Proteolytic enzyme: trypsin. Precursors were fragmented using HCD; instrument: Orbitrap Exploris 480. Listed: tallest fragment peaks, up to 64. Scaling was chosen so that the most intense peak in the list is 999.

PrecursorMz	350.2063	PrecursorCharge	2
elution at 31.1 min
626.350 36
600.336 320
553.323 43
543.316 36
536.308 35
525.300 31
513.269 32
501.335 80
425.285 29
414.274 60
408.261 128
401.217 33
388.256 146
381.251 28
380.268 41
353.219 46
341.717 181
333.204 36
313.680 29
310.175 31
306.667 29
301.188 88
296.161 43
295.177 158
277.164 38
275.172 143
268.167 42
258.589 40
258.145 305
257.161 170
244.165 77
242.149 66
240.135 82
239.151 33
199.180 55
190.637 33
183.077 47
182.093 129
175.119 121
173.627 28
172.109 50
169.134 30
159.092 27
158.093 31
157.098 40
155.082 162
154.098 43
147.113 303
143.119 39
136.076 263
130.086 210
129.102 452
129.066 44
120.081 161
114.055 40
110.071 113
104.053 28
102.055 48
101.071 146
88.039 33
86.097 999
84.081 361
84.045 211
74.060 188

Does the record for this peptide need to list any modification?
No, none.

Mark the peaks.
84.045 Imm-E-H2O, 84.081 Imm-K-NH3, 86.097 Imm-L/I, 102.055 Imm-E, 129.102 a2, 130.086 y1-NH3, 147.113 y1, 155.082 internal GP, 157.098 b2, 244.165 y2, 258.145 a3, 268.167 internal IGP, 301.188 y3, 414.274 y4, 525.300 y5-H2O, 543.316 y5, 600.336 y6

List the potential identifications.
1. VGEIGPK, 99%

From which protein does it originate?
Acyl-coenzyme A oxidase (101744530, A0A8R2AS21), residues 235 to 241.

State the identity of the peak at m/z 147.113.
The m/z 147.113 peak is y1, meaning the last residue (K), charge 1+.

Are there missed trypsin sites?
The peptide contains none.